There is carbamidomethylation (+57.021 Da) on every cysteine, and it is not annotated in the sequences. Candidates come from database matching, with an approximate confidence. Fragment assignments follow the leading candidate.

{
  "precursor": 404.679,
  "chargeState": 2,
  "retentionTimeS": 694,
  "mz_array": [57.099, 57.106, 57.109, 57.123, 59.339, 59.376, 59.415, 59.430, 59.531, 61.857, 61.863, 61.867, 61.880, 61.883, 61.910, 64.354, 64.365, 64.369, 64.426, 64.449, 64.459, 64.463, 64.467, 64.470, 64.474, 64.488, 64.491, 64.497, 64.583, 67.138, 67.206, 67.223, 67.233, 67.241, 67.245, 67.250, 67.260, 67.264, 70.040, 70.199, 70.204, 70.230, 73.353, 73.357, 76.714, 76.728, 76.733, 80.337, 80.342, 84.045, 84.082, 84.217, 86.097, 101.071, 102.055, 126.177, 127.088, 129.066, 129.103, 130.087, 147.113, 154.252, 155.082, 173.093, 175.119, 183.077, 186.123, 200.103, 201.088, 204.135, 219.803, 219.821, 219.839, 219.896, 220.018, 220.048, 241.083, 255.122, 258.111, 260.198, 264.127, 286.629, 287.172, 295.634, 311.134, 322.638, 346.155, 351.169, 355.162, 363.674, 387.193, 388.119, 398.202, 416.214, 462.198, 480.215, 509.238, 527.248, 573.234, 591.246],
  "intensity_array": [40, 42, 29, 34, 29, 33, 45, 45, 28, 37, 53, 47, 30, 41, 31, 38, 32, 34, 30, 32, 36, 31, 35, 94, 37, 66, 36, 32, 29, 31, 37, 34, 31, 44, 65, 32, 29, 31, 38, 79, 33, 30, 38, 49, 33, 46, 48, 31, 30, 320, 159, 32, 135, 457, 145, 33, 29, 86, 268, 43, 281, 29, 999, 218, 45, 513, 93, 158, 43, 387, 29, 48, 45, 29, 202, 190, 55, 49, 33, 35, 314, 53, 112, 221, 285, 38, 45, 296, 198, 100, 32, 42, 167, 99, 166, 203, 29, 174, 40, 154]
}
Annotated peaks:
y1	147.113
y2	204.135
y3	351.169
y4	480.215
b2	201.088
y1-H2O	129.103
y1-NH3	130.087
y2-H2O	186.123
y3-CH4SO	287.172
y4-CH4SO	416.214
y4-H2O	462.198
y5-NH3	591.246
y5-H2O++	295.634
b2-H2O	183.077
b3-H2O	311.134
a1	102.055
a2	173.093
Imm-E-H2O	84.045
Imm-K-NH3	84.082
Imm-Q	101.071
Assignment: EAQEM(+15.99)GK - secure
Elemental formula: C31H53N9O14S | Calculated mass: 807.3433 Da | Intensity explained: 45% | Bonds covered: 5 of 6 | Order not shown by the fragments: E1-A2

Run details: The sample analysed here came from Drosophila melanogaster. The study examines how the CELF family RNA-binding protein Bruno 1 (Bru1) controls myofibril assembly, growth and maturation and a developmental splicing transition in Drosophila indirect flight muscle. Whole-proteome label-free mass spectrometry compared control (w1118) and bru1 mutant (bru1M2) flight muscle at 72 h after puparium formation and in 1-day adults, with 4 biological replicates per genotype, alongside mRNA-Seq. Sample details: material: flight muscle. The proteins had been digested by trypsin. Instrument used: Q Exactive HF. Fragmentation used: HCD.